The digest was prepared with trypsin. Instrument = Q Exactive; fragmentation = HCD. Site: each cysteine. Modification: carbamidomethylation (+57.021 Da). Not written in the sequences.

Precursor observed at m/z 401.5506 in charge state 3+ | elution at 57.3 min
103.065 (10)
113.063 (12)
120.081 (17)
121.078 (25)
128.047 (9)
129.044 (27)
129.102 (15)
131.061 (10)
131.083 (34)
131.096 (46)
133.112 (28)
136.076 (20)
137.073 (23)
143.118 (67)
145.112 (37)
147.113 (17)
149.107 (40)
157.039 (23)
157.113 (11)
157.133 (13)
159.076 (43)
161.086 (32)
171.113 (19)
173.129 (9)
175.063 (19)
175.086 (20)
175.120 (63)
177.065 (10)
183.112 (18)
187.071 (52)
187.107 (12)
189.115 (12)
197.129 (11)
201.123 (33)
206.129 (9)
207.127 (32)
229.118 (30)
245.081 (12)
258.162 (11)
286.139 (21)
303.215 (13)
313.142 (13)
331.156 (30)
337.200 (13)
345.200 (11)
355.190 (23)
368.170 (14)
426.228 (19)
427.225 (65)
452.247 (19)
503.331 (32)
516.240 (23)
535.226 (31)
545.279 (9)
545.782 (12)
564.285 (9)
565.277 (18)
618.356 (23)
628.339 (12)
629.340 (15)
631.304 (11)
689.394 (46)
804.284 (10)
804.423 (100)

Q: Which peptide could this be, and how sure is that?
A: IDAVDADTVKR [99%]

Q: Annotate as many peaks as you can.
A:
y7: 804.423
y1: 175.120
y6: 689.394
a2: 201.123
y4: 503.331
b2: 229.118
y5: 618.356
int. DAV: 286.139
y8++: 452.247
y2: 303.215
y10++ isotope: 545.782
y6++: 345.200
y10++: 545.279

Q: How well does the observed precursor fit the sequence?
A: Taking 401.5507 as the calculated m/z, the error equals -0.2 ppm.

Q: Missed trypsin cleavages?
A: Count: 1. Location: after K10.